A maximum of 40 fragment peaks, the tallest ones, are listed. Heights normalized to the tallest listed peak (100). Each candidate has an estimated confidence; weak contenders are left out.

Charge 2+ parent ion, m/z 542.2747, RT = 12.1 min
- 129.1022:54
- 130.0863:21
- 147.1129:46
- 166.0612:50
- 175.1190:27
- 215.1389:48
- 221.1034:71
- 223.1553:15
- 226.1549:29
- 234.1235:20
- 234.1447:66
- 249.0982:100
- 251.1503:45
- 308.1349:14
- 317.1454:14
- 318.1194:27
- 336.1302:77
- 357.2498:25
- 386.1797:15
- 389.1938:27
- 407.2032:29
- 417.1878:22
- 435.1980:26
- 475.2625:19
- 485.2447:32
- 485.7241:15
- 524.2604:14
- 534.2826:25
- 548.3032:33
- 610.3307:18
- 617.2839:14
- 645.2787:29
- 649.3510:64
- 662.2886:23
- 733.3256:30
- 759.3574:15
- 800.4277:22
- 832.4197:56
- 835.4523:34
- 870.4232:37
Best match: [Gln->pyro-Glu]-QHSVTGSAVSK, high
Modifications: cyclisation to pyroglutamate on the N-terminus; Monoisotopic mass: 1082.5356 Da; Source protein: Phosphatidylinositol-binding clathrin assembly protein (PICALM, Q13492); Location: 14-24; Species: Homo sapiens; Measured neutral mass: 1082.535 Da; Stretches of unproven order: Q1-H2, G6-V9
Marked peaks: 129.1022 [y1-H2O]; 130.0863 [y1-NH3]; 147.1129 [y1]; 221.1034 [a2]; 234.1447 [y2]; 249.0982 [b2]; 308.1349 [a3]; 317.1454 [int(TGSA)]; 318.1194 [b3-H2O]; 336.1302 [b3]; 407.2032 [a4]; 417.1878 [b4-H2O]; 435.1980 [b4]; 548.3032 [y6]; 649.3510 [y7]; 662.2886 [b7-H2O]; 733.3256 [b8-H2O]; 835.4523 [y9]

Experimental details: The sample was taken from Homo sapiens. Experimental condition: clinical group: histologically normal; time: adult; material: monocytes; extract: basic reversed-phase peptide fractionation; method: basic reversed-phase fractionation, LTQ Orbitrap Elite; fraction: 12. Fragmentation mode: HCD.